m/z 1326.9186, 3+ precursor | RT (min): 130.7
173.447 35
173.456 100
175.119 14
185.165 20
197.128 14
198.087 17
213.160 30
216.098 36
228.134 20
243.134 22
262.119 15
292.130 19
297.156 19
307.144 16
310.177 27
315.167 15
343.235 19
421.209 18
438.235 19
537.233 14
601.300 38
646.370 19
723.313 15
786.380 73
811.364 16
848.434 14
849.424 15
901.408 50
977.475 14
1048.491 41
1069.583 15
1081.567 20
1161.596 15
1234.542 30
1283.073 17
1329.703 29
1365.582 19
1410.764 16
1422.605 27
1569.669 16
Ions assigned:
ion	m/z
b2-H2O	198.087
b2	216.098
FN internal	262.119
QY internal	292.130
b3-H2O	297.156
y2	310.177
b3	315.167
y3-NH3	421.209
y3	438.235
y4	601.300
y6	786.380
y7	901.408
y10	1234.542
y11	1365.582
y12	1422.605
y13	1569.669
Peptide: NTVSGFNSSAFGSQYEVTGNFSGAFGMGEFN[Deamidated]GQYQYK (confidence 90%)
Modified residues: deamidation on N31 | Calculated mass: 3977.7115 Da | Mass error: +5.6 ppm | Matched intensity: 45% | Backbone bonds with an ion: 11 of 36 | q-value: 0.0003

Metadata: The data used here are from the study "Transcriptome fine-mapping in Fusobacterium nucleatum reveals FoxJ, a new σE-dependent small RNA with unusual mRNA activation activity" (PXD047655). This sample is of Fusobacterium nucleatum subsp. nucleatum ATCC 23726 origin. Sample details: strain: ATCC 23726; material: cells; genome: NZ_CP028109.1. Digest: trypsin. Instrument: Orbitrap Fusion (fragmentation by HCD).